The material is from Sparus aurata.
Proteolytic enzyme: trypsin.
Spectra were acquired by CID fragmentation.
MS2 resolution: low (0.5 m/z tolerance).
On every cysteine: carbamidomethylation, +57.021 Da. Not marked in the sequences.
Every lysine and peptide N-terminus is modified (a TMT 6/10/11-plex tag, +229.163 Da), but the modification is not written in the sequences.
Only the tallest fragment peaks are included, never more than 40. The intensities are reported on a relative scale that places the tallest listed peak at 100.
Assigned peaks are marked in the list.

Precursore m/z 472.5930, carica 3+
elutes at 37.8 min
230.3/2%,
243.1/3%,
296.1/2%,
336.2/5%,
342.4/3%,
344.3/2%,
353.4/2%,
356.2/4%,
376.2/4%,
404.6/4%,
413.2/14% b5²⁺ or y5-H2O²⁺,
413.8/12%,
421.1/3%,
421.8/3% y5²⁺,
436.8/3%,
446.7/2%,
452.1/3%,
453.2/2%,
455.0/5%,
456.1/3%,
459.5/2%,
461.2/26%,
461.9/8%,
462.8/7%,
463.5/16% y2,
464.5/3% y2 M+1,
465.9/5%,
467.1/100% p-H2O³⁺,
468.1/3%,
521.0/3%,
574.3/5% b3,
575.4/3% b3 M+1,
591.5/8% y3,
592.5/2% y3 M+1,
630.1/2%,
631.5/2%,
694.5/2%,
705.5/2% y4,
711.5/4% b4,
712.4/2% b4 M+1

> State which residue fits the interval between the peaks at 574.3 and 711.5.
Gap 137.2: histidine (H), residue mass 137.1.

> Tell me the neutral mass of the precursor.
Evaluating 3 × (m/z − 1.00728) gives 1414.757 Da.

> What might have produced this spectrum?
ETNHNQSK, 85%

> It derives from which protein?
Calcium channel, voltage-dependent, L type, alpha 1D subunit, b (A0A671U1G1), residues 546 to 553.

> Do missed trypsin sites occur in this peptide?
None.